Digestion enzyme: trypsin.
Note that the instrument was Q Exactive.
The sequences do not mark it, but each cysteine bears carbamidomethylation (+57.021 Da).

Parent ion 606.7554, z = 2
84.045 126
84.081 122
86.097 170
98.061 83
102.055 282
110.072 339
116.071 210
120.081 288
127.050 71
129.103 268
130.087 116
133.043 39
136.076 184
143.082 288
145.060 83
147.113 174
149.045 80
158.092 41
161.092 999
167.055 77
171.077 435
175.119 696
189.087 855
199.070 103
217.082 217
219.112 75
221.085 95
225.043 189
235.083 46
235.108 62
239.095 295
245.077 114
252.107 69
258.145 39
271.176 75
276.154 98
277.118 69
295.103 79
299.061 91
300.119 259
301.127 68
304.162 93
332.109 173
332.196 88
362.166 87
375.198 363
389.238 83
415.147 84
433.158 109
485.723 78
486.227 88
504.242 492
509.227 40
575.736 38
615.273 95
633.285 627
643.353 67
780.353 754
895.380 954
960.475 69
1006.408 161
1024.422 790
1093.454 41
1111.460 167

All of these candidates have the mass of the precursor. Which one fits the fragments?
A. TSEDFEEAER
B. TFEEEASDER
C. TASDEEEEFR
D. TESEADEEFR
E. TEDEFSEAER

A.

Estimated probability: 99%
Annotation: Imm-E-H2O 84.045, Imm-E 102.055, Imm-F 120.081, y1-NH3 158.092, a2 161.092, b2-H2O 171.077, y1 175.119, b2 189.087, SE-H2O internal 199.070, SE internal 217.082, ED internal 245.077, FE internal 277.118, b3-H2O 300.119, y2 304.162, SED internal 332.109, y3 375.198, b4-H2O 415.147, b4 433.158, y4-H2O 486.227, y4 504.242, y5-H2O 615.273, y5 633.285, y6 780.353, y7 895.380, y8-H2O 1006.408, y8 1024.422, y9-H2O 1093.454, y9 1111.460